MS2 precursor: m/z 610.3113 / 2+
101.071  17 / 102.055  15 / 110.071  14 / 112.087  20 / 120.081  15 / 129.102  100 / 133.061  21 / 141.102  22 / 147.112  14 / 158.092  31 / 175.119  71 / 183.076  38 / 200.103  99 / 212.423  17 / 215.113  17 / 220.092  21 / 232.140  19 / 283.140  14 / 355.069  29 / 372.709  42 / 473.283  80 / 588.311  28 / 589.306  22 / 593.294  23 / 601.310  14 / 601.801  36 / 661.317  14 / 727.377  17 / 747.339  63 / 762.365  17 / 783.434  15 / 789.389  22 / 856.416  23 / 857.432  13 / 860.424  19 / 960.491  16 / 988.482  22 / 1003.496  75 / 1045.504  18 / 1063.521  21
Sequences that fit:
  AQFERDLQGR: very high
PTMs: none
Formula: C51H82N18O17
Mass error: -2.0 ppm
Explained intensity: 63%
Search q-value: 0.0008
Organism: Mus musculus
Measured neutral mass: 1218.608 Da
Explained peaks: y_1 (175.119), y_2 (232.140), y_4 (473.283), y_5 (588.311), y_6^2+ (372.709), b_2 (200.103), b_6 (747.339), b_7 (860.424), b_8 (988.482), b_9 (1045.504), y_1-NH3 (158.092), y_2-NH3 (215.113), y_8-NH3 (1003.496), b_2-NH3 (183.076), a_8 (960.491), p-H2O^2+ (601.310), p-NH3^2+ (601.801), Imm-Q (101.071), Imm-E (102.055), Imm-R-NH3 (112.087), Imm-F (120.081)

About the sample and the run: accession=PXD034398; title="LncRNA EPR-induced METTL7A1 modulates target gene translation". Species sampled: Mus musculus. Cleaved with trypsin. Analysis was carried out on Q Exactive.